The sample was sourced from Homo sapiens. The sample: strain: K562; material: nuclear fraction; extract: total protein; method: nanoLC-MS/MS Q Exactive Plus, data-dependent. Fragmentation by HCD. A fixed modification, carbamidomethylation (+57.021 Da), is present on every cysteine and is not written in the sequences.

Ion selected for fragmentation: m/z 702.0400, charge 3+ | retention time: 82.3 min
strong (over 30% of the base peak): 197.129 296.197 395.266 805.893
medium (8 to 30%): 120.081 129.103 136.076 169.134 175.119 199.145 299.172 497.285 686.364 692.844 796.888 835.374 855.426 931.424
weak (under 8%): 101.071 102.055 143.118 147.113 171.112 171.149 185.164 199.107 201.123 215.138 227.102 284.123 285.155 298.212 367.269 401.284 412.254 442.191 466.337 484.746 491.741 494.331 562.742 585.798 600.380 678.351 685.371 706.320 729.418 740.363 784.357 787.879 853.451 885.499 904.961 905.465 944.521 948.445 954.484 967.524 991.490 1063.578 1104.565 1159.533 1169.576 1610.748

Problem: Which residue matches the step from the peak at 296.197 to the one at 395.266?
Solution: The residue matching the gap of 99.069 is valine (V), residue mass 99.068.

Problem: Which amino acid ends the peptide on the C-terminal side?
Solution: It is arginine (R).

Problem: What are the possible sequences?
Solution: PVVVVPEGSASDTHEQAILR (confidence 0.99)

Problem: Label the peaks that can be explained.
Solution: 101.071 -> Q immonium, 102.055 -> E immonium, 169.134 -> a2, 171.149 -> VV-28 internal, 175.119 -> y1, 197.129 -> b2, 199.107 -> PE-28 internal, 199.145 -> VV internal, 227.102 -> PE internal, 284.123 -> PEG internal, 296.197 -> b3, 298.212 -> VVV internal, 367.269 -> a4, 395.266 -> b4, 401.284 -> y3, 442.191 -> PEGSA internal, 466.337 -> a5, 494.331 -> b5, 600.380 -> y5, 692.844 -> y13^2+, 729.418 -> y6, 796.888 -> y15-18^2+, 805.893 -> y15^2+, 855.426 -> y16^2+, 904.961 -> y17^2+, 905.465 -> y17^2+ isotope, 954.484 -> y18^2+, 967.524 -> y8, 1169.576 -> y10, 1610.748 -> y15

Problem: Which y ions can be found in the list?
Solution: y1, y3, y5, y6, y8, y10, y13, y15, y16, y17 and y18.